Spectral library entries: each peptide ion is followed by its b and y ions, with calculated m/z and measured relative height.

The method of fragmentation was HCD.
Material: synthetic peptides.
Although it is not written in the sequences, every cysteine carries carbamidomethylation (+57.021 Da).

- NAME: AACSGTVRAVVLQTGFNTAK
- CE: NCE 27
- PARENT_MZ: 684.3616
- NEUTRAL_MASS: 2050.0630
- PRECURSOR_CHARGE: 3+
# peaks
1313.699   0.020 b13, 1185.641   0.140 b12, 1078.589   0.220 y10, 1072.557   0.360 b11, 990.520   0.030 y19^2, 979.521   0.350 y9, 973.488   0.240 b10, 955.002   0.620 y18^2
874.986   1.000 y17^2, 874.420   0.130 b9, 866.437   0.620 y8, 831.470   0.530 y16^2, 802.960   0.120 y15^2, 752.436   0.060 y14^2, 738.378   0.680 y7, 707.877   0.050 b14^2
702.902   0.060 y13^2, 657.353   0.080 b13^2, 637.330   0.680 y6, 593.324   0.120 b12^2, 580.309   0.080 y5, 539.798   0.020 y10^2, 536.782   0.240 b11^2, 490.264   0.080 y9^2
487.248   0.260 b10^2, 447.166   0.020 b5, 437.714   0.220 b9^2, 433.722   0.080 y8^2, 433.241   0.070 y4, 390.144   0.050 b4, 369.693   0.030 y7^2, 319.198   0.040 y3
303.112   0.250 b3, 218.150   0.040 y2, 147.113   0.080 y1, 143.081   0.170 b2
END

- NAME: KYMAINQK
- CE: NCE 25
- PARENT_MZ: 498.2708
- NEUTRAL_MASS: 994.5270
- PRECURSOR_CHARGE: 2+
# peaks
867.439   1.000 y7, 849.429   0.135 b7, 721.370   0.054 b6, 704.376   0.905 y6, 607.327   0.135 b5, 573.336   0.338 y5, 502.298   0.122 y4, 494.243   0.081 b4
425.218   0.014 b7^2, 423.206   0.095 b3, 389.214   0.203 y3, 292.166   0.257 b2, 275.171   0.068 y2, 147.113   0.203 y1
END

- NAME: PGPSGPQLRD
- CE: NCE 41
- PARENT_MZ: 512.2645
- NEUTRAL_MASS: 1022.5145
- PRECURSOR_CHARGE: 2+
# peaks
926.469   0.900 y9, 869.448   0.340 y8, 772.395   1.000 y7, 685.363   0.790 y6, 628.341   0.440 y5, 531.289   0.130 y4, 435.227   0.160 y8^2, 403.230   0.120 y3
314.674   0.070 y5^2, 290.146   0.060 y2, 155.081   0.560 b2
END

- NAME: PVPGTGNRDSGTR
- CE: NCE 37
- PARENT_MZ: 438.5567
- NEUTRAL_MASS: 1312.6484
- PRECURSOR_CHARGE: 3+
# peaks
608.805   0.030 y12^2, 559.271   1.000 y11^2, 535.247   0.070 y5, 510.745   0.370 y10^2, 482.234   0.090 y9^2, 431.710   0.040 y8^2, 420.220   0.400 y4, 403.199   0.020 y7^2
346.178   0.010 y6^2, 333.188   0.030 y3, 276.167   0.010 y2, 197.128   0.140 b2, 175.119   0.240 y1
END

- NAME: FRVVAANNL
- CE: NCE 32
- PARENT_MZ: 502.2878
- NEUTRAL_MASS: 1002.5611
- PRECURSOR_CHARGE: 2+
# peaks
872.474   0.370 b8, 758.431   0.900 b7, 644.388   0.720 b6, 573.351   1.000 b5, 502.314   0.680 b4, 436.741   0.040 b8^2, 403.245   0.100 b3, 379.719   0.030 b7^2
360.188   0.020 y3, 322.698   0.040 b6^2, 304.177   0.090 b2, 287.179   0.030 b5^2, 251.660   0.020 b4^2, 246.145   0.120 y2, 132.102   0.140 y1
END

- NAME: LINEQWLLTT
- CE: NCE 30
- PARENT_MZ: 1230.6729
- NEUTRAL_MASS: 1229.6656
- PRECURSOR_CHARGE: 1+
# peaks
1010.567   0.250 b8, 897.483   0.910 b7, 784.399   1.000 b6, 598.320   0.640 b5, 470.261   0.230 b4, 227.175   0.110 b2
END

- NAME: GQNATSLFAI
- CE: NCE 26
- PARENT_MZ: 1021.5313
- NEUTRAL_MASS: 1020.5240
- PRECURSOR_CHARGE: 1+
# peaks
890.437   0.970 b9, 836.451   0.060 y8, 819.400   1.000 b8, 722.408   0.030 y7, 672.331   0.950 b7, 651.371   0.120 y6, 559.247   0.290 b6, 550.324   0.080 y5
472.215   0.440 b5, 463.292   0.040 y4, 371.167   0.280 b4, 350.207   0.110 y3, 300.130   0.150 b3, 203.139   0.020 y2, 186.087   0.150 b2
END

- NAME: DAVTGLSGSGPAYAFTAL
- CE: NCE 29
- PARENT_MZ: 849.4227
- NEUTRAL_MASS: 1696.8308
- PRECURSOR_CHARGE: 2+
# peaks
1247.590   0.250 b14, 1176.553   0.350 b13, 1054.520   0.130 y11, 1013.490   0.310 b12, 910.467   0.120 y9, 853.445   0.100 y8, 845.400   0.110 b10, 788.378   0.230 b9
701.346   0.110 b8, 685.356   0.080 y6, 644.325   0.420 b7, 557.293   0.880 b6, 451.255   0.290 y4, 444.209   0.340 b5, 387.187   0.670 b4, 304.187   0.430 y3
286.140   1.000 b3, 203.139   0.670 y2, 187.071   0.460 b2, 132.102   0.460 y1
END

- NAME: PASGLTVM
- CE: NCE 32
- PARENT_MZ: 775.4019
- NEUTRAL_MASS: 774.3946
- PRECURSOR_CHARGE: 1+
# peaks
626.351   0.247 b7, 527.282   0.630 b6, 426.235   0.959 b5, 313.151   1.000 b4, 256.129   0.507 b3, 249.127   0.151 y2, 169.097   0.370 b2
END

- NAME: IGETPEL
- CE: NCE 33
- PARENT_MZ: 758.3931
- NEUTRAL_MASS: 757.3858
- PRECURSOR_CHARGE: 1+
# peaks
627.298   0.060 b6, 498.256   0.030 b5, 459.245   0.170 y4, 401.203   0.110 b4, 358.197   1.000 y3, 300.155   0.100 b3, 261.145   0.060 y2, 171.113   0.070 b2
END

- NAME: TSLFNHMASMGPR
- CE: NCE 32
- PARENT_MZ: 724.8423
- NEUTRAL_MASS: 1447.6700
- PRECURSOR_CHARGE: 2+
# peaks
1260.598   0.070 y11, 1177.513   0.020 b11, 1147.514   0.450 y10, 1120.491   0.010 b10, 1000.445   0.770 y9, 989.451   0.030 b9, 902.419   0.050 b8, 886.402   0.780 y8
831.382   0.080 b7, 749.343   1.000 y7, 700.341   0.150 b6, 674.318   0.160 y12^2, 630.802   0.330 y11^2, 618.303   0.790 y6, 574.260   0.370 y10^2, 563.282   0.040 b5
547.266   0.280 y5, 500.726   0.220 y9^2, 495.229   0.010 b9^2, 460.234   0.110 y4, 449.239   0.050 b4, 443.705   0.330 y8^2, 329.193   0.180 y3, 302.171   0.210 b3
272.172   0.060 y2, 189.087   0.240 b2, 175.119   0.070 y1
END